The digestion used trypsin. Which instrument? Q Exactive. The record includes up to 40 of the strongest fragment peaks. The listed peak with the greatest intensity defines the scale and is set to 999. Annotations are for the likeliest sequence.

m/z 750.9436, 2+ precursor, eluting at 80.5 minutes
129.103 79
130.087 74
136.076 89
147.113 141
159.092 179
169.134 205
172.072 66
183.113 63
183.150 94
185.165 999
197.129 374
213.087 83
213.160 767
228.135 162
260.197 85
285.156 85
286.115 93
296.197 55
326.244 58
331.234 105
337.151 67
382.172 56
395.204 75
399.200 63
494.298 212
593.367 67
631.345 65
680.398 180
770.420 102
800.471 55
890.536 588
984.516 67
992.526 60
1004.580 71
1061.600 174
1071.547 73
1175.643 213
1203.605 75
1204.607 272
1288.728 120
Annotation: {"y1-18": 129.103, "y1-17": 130.087, "immonium Y": 136.076, "y1": 147.113, "internal NG": 172.072, "a2": 185.165, "b2": 213.160, "internal IN": 228.135, "y2": 260.197, "internal ING": 285.156, "internal NGN": 286.115, "b3": 326.244, "y3": 331.234, "internal INGN": 399.200, "y4": 494.298, "y5": 593.367, "internal PISVYA": 631.345, "y6": 680.398, "y8": 890.536, "y9": 1004.580, "y10": 1061.600, "y11": 1175.643, "y12": 1288.728}
Best hit: LVINGNPISVYALK 0.99
Calculated mass: 1499.8712 Da
Backbone bonds with an ion: 11 of 13
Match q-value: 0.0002
Neutral mass: 1499.873 Da